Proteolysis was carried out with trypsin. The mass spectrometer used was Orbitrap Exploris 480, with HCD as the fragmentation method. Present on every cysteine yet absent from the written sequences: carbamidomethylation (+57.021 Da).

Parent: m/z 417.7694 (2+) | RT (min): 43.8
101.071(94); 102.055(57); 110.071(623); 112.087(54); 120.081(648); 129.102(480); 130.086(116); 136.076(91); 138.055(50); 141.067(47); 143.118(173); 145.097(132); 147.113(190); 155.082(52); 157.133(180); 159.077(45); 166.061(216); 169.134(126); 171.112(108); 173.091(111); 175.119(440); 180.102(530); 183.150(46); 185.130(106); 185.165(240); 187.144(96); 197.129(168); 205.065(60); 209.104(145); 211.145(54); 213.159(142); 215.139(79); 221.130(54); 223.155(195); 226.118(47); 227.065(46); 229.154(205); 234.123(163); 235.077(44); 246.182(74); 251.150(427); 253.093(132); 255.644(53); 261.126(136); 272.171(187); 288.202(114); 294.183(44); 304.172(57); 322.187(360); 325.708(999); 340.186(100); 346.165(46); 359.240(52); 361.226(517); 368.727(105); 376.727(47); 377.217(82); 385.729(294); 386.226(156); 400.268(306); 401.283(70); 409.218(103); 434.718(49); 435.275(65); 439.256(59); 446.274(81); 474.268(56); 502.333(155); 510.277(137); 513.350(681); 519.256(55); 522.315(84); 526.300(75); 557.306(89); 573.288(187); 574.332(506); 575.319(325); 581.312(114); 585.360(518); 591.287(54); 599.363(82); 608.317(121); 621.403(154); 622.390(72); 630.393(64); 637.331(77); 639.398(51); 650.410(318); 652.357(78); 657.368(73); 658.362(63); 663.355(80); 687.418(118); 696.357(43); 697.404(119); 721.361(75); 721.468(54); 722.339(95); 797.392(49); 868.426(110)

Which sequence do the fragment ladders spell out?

The neutral mass calculated from the precursor m/z 417.7694 and charge 2+ is 833.524 Da.

y ladder as read from the C-terminus, with water plus a proton (19.018) as the base:
y1 175.119: +156.101 = R
y2 272.171: +97.052 = P
y3 400.268: +128.097 = K
y4 513.350: +113.082 = L/I
y5 650.410: +137.060 = H
The gap from the last y ion to the whole peptide (MH+) is 184.12, which corresponds to maybe A + L/I; order not shown

b series, reading in from the N-terminus, initial value a proton (1.007):
b2 185.130: +184.123 = maybe A + L/I; order not shown
b3 322.187: +137.057 = H
b4 435.275: +113.088 = L/I
Beyond the last b ion, up to the whole peptide (MH+, less water): 381.25 = a stretch that the mass alone does not identify

These singly charged ions give only part of the sequence: (184.123 Da)HLKPR. L stands for leucine or isoleucine, which have the same mass.

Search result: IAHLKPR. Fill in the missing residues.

IA accounts for the 184.123 gap (calc. 184.121).
The whole peptide comes to 833.524 Da, against 833.524 measured.

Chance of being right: 99%
Ions assigned: y1 at 175.119; y2 at 272.171; y3 at 400.268; y4 at 513.350; y5 at 650.410; y5(2+) at 325.708; y6(2+) at 361.226; b2 at 185.130; b3 at 322.187; b4 at 435.275; b3-H2O at 304.172; a2 at 157.133; immonium H at 110.071; immonium R-NH3 at 112.087